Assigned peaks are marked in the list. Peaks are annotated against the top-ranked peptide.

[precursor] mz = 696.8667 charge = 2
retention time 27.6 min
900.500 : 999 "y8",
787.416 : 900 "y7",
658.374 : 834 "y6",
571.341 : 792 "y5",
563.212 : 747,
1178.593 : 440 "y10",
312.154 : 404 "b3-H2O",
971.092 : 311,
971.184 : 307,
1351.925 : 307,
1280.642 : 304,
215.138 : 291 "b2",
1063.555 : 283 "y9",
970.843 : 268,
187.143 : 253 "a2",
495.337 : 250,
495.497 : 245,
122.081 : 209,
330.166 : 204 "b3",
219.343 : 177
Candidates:
1) ITDYLESPDVLK	0.99
PTMs: none | Molecular formula: C63H101N13O22 | Explained intensity: 63% | Cleavages seen: 6 of 11 | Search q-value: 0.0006 | Taxon: Spironucleus salmonicida | Measured neutral mass: 1391.719 Da | Order taken from the database: I1-T2, P8-K12

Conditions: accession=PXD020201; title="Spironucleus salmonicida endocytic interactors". The origin of the sample is Spironucleus salmonicida. Conditions of this sample: extract: native anti-HA co-immunoprecipitation eluate. For digestion, trypsin was used. Tandem mass spectra were obtained on Orbitrap Fusion Lumos.